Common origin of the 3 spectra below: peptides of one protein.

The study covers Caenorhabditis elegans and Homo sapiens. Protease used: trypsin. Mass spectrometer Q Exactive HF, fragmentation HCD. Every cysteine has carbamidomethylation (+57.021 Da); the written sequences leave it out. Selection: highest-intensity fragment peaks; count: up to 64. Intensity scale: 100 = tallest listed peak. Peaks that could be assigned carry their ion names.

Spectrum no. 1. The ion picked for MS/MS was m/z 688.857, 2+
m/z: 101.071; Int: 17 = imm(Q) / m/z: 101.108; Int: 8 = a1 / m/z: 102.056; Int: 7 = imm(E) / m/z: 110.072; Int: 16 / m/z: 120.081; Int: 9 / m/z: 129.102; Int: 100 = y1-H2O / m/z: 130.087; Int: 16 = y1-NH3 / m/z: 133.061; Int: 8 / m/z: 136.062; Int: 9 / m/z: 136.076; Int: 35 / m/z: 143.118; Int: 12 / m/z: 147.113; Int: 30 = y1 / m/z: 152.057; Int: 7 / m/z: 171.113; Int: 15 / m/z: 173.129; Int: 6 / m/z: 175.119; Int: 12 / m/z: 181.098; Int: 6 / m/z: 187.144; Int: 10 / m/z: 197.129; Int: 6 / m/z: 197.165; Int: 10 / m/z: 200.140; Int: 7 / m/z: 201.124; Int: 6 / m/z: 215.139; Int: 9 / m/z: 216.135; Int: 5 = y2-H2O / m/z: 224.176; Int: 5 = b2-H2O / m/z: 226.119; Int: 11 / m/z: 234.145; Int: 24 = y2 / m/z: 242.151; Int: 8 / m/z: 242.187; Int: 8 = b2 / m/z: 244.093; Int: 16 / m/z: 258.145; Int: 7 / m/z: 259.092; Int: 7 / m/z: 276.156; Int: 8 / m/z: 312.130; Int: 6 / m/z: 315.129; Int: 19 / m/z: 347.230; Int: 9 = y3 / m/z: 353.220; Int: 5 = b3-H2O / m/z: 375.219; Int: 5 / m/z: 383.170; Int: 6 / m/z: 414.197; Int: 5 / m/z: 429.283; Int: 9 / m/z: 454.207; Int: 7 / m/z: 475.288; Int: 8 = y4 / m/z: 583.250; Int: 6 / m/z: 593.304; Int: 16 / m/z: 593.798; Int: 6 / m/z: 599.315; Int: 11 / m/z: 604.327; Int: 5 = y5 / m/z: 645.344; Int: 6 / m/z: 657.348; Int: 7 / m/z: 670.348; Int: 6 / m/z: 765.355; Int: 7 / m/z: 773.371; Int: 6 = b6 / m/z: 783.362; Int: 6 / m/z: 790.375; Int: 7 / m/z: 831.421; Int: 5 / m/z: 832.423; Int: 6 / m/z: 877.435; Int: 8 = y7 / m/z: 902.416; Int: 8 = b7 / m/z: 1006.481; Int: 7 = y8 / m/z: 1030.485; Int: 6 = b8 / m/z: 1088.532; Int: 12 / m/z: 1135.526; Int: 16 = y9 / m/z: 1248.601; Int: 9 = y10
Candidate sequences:
#1 KLEESWEQLSK (99%)

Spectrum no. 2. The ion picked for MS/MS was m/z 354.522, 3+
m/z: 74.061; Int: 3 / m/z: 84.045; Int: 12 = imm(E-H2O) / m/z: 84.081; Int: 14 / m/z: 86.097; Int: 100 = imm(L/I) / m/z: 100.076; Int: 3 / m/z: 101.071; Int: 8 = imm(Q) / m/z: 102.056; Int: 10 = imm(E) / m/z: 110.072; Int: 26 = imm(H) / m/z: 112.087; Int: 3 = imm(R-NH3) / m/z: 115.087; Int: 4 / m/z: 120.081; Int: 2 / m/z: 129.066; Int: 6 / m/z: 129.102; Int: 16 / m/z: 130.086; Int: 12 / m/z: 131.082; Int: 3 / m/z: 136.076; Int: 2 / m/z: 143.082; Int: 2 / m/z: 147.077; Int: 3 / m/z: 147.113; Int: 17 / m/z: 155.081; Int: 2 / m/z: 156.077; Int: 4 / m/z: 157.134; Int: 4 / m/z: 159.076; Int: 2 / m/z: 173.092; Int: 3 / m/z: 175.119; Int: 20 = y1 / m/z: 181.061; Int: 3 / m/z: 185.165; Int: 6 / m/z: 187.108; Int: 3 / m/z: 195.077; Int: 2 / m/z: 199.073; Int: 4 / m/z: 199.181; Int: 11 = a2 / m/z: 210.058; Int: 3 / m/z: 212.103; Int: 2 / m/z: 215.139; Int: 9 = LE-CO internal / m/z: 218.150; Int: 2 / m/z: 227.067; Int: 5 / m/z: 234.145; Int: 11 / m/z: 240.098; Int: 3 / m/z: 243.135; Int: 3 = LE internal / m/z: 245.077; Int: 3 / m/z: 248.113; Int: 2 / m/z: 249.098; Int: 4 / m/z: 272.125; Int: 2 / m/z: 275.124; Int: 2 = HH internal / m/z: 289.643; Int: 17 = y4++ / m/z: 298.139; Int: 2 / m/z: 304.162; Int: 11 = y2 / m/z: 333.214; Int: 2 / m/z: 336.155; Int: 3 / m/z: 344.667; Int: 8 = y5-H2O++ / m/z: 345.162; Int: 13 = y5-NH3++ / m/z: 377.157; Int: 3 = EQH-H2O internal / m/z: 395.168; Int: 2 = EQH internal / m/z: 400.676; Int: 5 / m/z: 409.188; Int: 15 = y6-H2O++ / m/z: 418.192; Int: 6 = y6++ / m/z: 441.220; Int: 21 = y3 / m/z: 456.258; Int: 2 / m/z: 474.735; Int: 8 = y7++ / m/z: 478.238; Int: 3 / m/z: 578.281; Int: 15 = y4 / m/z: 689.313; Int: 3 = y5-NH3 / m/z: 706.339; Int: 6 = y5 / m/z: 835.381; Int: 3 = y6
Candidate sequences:
#1 ILEQHHER (99%)

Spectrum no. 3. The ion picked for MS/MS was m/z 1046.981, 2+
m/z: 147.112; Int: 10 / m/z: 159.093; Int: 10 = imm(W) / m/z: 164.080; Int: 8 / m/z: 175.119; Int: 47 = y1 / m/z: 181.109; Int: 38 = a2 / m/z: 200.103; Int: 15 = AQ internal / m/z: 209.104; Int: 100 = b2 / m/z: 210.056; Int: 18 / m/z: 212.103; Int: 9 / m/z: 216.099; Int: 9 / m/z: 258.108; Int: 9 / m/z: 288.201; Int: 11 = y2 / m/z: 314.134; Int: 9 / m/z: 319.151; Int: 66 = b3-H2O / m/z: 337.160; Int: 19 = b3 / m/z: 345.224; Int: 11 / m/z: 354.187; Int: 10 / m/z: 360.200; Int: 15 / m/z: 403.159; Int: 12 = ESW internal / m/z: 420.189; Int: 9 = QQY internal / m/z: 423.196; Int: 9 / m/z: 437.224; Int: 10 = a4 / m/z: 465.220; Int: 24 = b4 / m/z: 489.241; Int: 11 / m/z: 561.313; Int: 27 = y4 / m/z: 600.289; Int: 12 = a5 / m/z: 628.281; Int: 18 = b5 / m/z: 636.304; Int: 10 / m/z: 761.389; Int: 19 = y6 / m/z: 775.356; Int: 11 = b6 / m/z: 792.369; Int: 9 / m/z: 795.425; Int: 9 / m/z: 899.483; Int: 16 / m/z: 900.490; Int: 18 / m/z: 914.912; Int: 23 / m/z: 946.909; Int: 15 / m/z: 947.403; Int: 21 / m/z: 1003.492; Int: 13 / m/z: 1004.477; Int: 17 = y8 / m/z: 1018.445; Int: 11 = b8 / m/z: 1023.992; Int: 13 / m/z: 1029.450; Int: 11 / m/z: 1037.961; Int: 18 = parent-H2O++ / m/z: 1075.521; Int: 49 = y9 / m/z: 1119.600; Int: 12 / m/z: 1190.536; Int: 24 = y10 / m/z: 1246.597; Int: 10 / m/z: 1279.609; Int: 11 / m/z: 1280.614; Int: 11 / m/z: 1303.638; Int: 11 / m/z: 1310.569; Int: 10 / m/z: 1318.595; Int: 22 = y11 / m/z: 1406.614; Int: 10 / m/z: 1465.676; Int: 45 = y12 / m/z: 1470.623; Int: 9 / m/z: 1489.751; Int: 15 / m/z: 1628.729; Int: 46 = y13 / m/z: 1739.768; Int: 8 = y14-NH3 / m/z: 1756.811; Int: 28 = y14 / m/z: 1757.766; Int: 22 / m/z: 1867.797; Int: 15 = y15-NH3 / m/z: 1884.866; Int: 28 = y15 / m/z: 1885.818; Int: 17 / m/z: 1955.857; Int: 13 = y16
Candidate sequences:
#1 HAQQYFQDANEAESWIR (99%)

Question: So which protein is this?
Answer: Spectrin beta chain (sma-1, G5EFW3, Caenorhabditis elegans).